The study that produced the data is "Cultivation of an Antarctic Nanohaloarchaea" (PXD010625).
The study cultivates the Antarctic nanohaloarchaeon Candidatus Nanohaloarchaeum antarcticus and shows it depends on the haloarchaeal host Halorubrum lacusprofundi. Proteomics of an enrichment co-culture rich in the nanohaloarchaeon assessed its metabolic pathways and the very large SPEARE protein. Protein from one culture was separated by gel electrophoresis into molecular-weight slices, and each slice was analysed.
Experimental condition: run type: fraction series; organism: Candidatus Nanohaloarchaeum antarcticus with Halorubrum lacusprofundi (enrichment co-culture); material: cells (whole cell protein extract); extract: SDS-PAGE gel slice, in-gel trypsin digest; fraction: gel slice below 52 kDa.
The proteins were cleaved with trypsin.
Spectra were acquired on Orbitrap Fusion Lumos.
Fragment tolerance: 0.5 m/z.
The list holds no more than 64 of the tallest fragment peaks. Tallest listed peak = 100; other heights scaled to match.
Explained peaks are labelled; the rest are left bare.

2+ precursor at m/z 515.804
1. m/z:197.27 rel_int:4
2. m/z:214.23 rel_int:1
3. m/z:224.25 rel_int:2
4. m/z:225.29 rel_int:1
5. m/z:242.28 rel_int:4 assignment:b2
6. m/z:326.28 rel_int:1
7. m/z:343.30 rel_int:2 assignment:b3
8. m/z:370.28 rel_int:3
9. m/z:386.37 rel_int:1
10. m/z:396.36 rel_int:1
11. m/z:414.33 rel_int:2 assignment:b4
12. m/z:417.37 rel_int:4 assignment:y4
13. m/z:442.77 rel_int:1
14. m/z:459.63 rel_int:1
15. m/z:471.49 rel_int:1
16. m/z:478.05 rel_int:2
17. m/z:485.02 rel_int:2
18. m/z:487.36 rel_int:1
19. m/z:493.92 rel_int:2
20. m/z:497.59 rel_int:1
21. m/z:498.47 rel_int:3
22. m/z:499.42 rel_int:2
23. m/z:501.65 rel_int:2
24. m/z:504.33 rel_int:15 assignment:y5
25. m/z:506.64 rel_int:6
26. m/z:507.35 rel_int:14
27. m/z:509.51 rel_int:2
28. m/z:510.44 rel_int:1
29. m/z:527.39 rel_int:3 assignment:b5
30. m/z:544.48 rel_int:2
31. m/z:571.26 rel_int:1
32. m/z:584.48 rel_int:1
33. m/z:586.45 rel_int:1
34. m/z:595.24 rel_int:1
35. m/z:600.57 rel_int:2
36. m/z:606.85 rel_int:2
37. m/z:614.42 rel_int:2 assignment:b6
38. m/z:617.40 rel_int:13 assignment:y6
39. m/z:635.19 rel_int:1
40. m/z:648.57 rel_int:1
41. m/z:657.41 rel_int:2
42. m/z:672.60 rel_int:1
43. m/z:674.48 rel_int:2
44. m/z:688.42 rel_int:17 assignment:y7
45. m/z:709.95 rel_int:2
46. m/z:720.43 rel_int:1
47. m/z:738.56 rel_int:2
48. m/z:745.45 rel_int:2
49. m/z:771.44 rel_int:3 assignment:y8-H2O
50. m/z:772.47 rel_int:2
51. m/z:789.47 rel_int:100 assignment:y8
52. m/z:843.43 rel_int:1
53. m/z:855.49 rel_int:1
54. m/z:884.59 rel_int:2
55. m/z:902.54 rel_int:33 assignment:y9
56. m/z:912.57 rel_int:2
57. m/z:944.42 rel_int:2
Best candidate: KITALSGGQR (99%)
Molecular formula: C43H79N15O14 | Calculated mass: 1029.5931 Da | Cleavages seen: 6 of 9 | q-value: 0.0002 | Stretches of unproven order: G7-R10